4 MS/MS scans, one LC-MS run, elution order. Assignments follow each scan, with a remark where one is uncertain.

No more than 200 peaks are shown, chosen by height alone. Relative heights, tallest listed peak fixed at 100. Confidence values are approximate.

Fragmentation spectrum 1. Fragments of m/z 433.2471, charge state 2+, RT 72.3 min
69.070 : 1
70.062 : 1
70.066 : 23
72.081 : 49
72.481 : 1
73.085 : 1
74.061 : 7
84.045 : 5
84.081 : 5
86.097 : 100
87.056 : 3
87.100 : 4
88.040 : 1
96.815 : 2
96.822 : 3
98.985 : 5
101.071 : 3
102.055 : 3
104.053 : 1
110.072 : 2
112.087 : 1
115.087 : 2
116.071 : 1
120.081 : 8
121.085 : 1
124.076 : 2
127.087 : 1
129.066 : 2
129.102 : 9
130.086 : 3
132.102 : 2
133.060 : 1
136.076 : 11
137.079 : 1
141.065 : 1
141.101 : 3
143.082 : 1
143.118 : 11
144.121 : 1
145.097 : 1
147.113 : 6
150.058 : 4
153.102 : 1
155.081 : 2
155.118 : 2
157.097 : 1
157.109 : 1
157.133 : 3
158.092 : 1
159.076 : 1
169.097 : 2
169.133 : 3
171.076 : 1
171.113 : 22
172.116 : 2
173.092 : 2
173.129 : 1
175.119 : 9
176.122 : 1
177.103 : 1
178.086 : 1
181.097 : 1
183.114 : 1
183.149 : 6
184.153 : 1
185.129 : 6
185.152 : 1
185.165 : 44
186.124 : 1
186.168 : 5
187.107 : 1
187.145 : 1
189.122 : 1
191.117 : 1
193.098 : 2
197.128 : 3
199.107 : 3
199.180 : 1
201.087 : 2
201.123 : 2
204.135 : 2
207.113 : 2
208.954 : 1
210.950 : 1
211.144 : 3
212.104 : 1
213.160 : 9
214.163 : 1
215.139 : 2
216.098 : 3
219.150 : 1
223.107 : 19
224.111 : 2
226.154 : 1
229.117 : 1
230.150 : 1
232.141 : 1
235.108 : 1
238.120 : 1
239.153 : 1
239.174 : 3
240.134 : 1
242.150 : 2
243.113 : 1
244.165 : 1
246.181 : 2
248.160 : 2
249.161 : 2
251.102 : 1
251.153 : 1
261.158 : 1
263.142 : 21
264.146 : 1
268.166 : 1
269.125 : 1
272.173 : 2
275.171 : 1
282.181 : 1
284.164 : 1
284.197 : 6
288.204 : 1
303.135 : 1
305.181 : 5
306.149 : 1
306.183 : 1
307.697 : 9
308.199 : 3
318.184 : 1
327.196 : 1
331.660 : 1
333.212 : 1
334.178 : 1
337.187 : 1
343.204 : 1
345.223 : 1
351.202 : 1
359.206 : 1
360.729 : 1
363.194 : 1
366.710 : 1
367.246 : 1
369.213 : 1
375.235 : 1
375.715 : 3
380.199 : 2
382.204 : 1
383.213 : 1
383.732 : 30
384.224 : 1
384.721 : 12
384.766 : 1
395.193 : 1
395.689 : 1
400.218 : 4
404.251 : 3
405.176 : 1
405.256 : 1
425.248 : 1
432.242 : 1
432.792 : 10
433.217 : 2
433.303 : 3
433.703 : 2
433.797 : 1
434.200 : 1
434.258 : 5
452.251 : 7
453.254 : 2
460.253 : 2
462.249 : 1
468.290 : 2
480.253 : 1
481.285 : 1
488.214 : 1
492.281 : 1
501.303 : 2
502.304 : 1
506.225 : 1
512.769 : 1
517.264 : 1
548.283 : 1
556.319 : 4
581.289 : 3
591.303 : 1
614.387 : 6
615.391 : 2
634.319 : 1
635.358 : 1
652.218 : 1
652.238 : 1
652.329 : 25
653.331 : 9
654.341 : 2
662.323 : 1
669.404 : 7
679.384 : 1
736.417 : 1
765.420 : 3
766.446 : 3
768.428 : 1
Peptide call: SYPIASVK selected as M+1, probability 35%; alternatively something unlisted, probability 65%
Fragment ions: 147.11 y1+, 246.18 y2+, 333.21 y3+, 404.25 y4+, 614.39 y6+, 307.70 y6++, 251.10 b2+, 129.10 y1-H2O+, 130.09 y1-NH3+, 223.11 a2+, 282.18 internal-PIA, 369.21 internal-PIAS, 70.07 immonium P, 72.08 immonium V, 84.08 immonium K-NH3, 86.10 immonium L/I, 136.08 immonium Y, 73.09 immonium V M+1, 87.10 immonium L/I M+1, 137.08 immonium Y M+1, 224.11 a2+ M+1, 308.20 y6++ M+1, 405.26 y4+ M+1, 615.39 y6+ M+1

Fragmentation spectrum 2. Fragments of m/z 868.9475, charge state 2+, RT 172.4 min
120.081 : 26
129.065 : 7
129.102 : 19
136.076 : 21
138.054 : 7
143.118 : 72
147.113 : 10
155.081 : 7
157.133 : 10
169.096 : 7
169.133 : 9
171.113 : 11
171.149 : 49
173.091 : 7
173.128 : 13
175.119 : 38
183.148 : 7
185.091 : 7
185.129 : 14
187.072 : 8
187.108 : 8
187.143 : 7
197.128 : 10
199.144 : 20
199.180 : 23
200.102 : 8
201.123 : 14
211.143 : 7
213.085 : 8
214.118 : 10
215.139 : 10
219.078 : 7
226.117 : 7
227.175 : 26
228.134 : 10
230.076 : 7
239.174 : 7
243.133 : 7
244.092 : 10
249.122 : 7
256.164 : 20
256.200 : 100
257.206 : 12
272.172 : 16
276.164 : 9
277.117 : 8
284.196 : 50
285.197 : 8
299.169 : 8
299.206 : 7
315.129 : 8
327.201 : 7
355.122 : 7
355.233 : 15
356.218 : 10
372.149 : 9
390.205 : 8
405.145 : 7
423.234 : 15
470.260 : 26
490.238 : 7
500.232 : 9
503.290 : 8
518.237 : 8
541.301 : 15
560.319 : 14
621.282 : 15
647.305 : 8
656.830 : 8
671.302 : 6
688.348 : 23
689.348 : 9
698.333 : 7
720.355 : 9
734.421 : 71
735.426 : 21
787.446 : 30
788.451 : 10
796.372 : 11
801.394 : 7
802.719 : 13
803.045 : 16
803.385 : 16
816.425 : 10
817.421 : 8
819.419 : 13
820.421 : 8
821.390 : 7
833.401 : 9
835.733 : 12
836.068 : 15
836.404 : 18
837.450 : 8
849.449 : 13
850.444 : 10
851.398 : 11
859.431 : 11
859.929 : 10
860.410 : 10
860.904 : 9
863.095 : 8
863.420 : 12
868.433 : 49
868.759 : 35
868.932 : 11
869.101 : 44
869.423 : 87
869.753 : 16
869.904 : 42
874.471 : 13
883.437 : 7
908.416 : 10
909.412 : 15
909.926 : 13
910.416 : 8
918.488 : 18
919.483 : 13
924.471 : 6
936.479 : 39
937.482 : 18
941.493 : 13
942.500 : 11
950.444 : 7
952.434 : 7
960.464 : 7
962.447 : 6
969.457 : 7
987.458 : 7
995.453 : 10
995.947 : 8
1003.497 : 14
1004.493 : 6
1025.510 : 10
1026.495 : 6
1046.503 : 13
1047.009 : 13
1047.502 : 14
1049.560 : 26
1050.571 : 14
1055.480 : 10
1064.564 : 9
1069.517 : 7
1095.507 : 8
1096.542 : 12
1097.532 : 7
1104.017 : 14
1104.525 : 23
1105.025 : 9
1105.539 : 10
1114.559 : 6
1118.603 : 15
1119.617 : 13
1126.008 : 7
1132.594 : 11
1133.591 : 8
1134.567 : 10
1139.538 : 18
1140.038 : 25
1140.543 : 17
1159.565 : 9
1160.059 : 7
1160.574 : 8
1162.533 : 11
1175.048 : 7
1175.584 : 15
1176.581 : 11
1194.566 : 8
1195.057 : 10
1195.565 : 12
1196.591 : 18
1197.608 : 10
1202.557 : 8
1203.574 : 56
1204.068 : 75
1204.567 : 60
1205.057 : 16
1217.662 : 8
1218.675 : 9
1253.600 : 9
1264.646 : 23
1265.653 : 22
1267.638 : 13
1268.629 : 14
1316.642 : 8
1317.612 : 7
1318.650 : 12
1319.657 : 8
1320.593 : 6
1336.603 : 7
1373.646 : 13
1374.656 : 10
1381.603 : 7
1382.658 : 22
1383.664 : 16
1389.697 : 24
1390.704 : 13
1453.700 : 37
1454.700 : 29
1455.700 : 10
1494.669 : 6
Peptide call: [+57.0215]-LLADAM[+15.9949]LSDPTLFTR, probability 85%; alternatively something unlisted, probability 15%
Matched intensity: 27%; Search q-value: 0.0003
Fragment ions: 175.12 y1+, 276.16 y2+, 423.23 y3+, 734.42 y6+, 849.45 y7+, 936.48 y8+, 1049.56 y9+, 1196.59 y10+, 1267.64 y11+, 1382.66 y12+, 1453.70 y13+, 171.11 b1+, 284.20 b2+, 355.23 b3+, 470.26 b4+, 541.30 b5+, 1132.59 y10-CH4SO+, 1389.70 y13-CH4SO+, 143.12 a1+, 256.20 a2+, 405.15 internal-ADAM[+15.9949], 120.08 immonium F, 257.21 a2+ M+1, 285.20 b2+ M+1, 735.43 y6+ M+1, 937.48 y8+ M+1, 1050.57 y9+ M+1, 1133.59 y10-CH4SO+ M+1, 1383.66 y12+ M+1, 1390.70 y13-CH4SO+ M+1, 1454.70 y13+ M+1, 1455.70 y13+ M+2

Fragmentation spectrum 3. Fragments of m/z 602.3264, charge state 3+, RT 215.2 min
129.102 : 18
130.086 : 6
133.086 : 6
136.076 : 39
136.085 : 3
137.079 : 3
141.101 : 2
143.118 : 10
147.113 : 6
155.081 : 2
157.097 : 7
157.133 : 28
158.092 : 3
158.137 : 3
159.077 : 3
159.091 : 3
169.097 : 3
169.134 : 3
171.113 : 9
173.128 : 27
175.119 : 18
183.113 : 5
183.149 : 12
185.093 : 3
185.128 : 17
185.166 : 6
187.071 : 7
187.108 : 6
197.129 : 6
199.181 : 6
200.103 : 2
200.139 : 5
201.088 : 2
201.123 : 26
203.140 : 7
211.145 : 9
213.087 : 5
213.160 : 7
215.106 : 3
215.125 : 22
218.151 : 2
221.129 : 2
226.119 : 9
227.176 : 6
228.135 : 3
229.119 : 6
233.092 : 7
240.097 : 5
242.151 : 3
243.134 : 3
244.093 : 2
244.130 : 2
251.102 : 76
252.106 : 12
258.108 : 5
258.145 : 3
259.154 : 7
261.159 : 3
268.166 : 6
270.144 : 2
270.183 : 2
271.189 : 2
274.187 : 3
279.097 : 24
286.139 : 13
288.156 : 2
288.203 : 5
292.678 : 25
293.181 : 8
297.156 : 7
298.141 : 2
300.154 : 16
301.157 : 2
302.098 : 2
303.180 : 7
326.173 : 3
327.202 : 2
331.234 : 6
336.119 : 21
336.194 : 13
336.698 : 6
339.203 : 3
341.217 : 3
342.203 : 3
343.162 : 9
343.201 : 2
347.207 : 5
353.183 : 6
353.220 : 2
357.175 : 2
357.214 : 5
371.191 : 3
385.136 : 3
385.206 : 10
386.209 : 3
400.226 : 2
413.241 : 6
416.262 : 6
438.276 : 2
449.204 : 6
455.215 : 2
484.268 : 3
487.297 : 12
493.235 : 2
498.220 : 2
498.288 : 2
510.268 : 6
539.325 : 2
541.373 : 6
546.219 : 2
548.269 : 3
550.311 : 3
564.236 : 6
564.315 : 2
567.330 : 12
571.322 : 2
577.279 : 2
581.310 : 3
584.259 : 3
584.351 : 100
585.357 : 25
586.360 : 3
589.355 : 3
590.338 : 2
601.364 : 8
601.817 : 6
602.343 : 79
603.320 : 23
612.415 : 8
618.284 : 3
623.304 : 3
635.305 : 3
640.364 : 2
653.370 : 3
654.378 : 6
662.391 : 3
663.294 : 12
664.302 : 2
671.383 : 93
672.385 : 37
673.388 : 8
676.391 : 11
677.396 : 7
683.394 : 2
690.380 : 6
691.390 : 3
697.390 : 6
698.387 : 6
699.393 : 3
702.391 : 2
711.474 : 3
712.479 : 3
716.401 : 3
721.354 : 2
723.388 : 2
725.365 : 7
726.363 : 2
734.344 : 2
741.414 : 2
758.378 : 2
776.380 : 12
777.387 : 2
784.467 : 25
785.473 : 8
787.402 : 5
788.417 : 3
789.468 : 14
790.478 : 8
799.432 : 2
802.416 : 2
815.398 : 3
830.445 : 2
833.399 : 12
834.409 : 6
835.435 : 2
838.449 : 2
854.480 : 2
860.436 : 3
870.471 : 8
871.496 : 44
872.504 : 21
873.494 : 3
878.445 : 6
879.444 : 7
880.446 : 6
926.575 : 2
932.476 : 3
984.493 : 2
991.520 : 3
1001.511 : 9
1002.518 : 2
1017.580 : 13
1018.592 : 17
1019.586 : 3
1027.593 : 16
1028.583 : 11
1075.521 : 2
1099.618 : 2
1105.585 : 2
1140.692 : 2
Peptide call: DYGLDVLGVSISPAQIR selected as M+2, probability 99%
Matched intensity: 57%; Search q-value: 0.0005
Fragment ions: 175.12 y1+, 288.20 y2+, 416.26 y3+, 487.30 y4+, 584.35 y5+, 292.68 y5++, 671.38 y6+, 336.19 y6++, 784.47 y7+, 871.50 y8+, 1027.59 y10+, 279.10 b2+, 336.12 b3+, 449.20 b4+, 564.24 b5+, 663.29 b6+, 776.38 b7+, 833.40 b8+, 932.48 b9+, 158.09 y1-NH3+, 567.33 y5-NH3+, 653.37 y6-H2O+, 854.48 y8-NH3+, 546.22 b5-H2O+, 758.38 b7-H2O+, 815.40 b8-H2O+, 251.10 a2+, 635.31 a6+, 129.10 internal-GV-CO, 141.10 internal-PA-CO, 143.12 internal-GL-CO, 157.10 internal-GV, 169.10 internal-PA, 171.11 internal-GL, 173.13 internal-SI-CO, 183.11 internal-SI-H2O, 185.09 internal-SP, 185.17 internal-VL-CO, 187.11 internal-VS, 200.10 internal-AQ, 201.12 internal-SI, 213.16 internal-VL, 226.12 internal-GVS-H2O, 229.12 internal-LD, 242.15 internal-QI, 244.13 internal-GVS, 270.14 internal-SIS-H2O, 270.18 internal-VLG, 286.14 internal-GLD, 288.16 internal-SIS, 297.16 internal-PAQ, 357.21 internal-LGVS, 385.21 internal-GLDV, 136.08 immonium Y, 137.08 immonium Y M+1, 252.11 a2+ M+1, 293.18 y5++ M+1, 336.70 y6++ M+1, 386.21 internal-GLDV M+1, 585.36 y5+ M+1, 586.36 y5+ M+2, 654.38 y6-H2O+ M+1, 664.30 b6+ M+1, 672.39 y6+ M+1, 673.39 y6+ M+2, 777.39 b7+ M+1, 785.47 y7+ M+1, 834.41 b8+ M+1, 872.50 y8+ M+1

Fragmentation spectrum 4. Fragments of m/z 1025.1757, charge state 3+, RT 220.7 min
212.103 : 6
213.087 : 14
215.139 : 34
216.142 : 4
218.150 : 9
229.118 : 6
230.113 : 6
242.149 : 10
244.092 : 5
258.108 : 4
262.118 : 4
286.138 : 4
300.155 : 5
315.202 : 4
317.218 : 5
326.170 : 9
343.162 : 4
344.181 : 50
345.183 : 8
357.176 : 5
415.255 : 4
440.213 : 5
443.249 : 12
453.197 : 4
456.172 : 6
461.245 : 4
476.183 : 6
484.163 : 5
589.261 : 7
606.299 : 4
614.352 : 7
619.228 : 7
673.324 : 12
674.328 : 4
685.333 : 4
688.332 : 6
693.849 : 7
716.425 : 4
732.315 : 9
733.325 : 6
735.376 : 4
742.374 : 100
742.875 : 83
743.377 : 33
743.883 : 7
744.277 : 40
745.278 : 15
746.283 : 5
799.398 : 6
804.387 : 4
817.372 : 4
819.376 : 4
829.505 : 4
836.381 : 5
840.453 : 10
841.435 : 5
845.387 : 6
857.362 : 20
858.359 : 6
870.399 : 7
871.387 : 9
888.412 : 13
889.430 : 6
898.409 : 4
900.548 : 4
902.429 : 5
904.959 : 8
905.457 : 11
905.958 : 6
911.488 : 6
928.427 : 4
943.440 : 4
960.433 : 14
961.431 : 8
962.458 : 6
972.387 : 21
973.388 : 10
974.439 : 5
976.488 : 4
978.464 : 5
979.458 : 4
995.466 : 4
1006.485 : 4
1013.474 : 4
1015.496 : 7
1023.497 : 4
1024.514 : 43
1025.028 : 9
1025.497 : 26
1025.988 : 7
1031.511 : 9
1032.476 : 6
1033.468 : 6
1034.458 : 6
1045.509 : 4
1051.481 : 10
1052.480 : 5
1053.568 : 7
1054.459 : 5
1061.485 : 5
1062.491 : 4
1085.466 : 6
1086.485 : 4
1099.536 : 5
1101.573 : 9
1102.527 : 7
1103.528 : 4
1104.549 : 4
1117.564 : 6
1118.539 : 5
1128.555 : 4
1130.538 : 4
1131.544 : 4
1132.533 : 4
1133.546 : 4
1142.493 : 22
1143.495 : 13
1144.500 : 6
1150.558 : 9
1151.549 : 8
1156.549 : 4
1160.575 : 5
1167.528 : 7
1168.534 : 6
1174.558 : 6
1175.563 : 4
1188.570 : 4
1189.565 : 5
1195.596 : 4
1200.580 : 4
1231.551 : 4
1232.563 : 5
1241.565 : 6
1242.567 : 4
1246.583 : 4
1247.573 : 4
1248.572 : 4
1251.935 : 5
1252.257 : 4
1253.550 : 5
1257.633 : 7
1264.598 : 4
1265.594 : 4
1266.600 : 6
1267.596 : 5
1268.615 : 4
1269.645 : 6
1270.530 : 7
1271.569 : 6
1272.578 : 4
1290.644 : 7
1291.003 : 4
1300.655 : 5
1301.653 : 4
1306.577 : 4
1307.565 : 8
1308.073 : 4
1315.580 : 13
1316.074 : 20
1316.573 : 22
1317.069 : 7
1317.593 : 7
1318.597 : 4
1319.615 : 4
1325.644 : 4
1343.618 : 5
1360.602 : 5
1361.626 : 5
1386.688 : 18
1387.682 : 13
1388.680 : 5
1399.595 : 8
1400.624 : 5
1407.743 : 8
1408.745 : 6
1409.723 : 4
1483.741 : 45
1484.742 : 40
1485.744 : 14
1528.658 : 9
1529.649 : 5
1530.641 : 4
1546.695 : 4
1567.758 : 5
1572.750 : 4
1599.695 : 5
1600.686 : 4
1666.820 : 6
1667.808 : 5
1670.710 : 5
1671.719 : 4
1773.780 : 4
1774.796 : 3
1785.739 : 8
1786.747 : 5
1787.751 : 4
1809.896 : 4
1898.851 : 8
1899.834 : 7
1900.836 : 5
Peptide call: TMNEIVEAYVNPDLPPEEWDTAQLVAK selected as M+1, probability 85%; alternatively TMNEIVEAYVN[+0.9840]PDLPPEEWDTAQLVAK, probability 5%
Either deamidation, or the instrument picked a heavier isotope.
Matched intensity: 33%; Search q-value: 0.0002
Fragment ions (best match): 218.15 y2+, 317.22 y3+, 315.20 y6++, 1386.69 y12+, 693.85 y12++, 1483.74 y13+, 742.37 y13++, 904.96 y16++, 1128.56 y20++, 476.18 b4+, 589.26 b5+, 688.33 b6+, 817.37 b7+, 888.41 b8+, 1051.48 b9+, 1264.60 b11+, 685.33 y12-NH3++, 1290.64 y23-NH3++, 870.40 b8-H2O+, 871.39 b8-NH3+, 1033.47 b9-H2O+, 1034.46 b9-NH3+, 1132.53 b10-H2O+, 1246.58 b11-H2O+, 1343.62 b12-H2O+, 300.16 internal-VEA, 326.17 internal-PDL, 357.18 internal-NEI, 440.21 internal-NPDL, 453.20 internal-PPEE, 742.88 y13++ M+1, 743.38 y13++ M+2, 743.88 y13++ M+3, 905.46 y16++ M+1, 905.96 y16++ M+2, 1052.48 b9+ M+1, 1133.55 b10-H2O+ M+1, 1265.59 b11+ M+1, 1266.60 b11+ M+2, 1267.60 b11+ M+3, 1387.68 y12+ M+1, 1388.68 y12+ M+2, 1484.74 y13+ M+1, 1485.74 y13+ M+2

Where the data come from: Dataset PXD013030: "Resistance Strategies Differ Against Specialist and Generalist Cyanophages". Experimental condition: organism: Synechococcus; treatment: cyanophage infection. The protease used was trypsin. Instrument and fragmentation method: Q Exactive, HCD.